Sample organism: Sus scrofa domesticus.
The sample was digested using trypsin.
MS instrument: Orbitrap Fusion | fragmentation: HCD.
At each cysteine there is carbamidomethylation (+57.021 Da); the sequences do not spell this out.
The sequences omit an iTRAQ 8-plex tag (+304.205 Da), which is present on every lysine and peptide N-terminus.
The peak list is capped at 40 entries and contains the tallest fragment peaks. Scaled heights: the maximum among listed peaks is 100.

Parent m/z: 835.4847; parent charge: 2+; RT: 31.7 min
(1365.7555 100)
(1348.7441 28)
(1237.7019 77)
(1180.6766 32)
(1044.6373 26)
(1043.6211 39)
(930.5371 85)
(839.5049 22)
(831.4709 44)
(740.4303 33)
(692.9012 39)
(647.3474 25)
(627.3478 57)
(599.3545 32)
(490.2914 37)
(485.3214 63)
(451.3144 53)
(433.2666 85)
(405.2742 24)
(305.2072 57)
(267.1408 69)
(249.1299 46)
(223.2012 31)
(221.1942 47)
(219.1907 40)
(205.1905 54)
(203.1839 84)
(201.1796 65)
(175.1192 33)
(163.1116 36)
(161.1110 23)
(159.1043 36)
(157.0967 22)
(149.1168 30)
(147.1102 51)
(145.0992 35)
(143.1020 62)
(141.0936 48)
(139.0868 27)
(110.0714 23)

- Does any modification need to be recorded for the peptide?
  No modification to report.

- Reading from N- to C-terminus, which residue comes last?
  R (arginine).

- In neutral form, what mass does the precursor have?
  The value is 1668.955 Da, the product of (m/z − 1.00728) and 2.

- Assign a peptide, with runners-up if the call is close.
  QGHIVAISSIQGR (confidence 99%)

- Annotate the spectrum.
  175.1192 [y1] | 647.3474 [y6] | 831.4709 [y8] | 930.5371 [y9] | 1043.6211 [y10] | 1180.6766 [y11] | 1237.7019 [y12] | 433.2666 [b1] | 490.2914 [b2] | 627.3478 [b3] | 740.4303 [b4] | 839.5049 [b5] | 599.3545 [b9++] | 405.2742 [a1] | 110.0714 [Imm-H]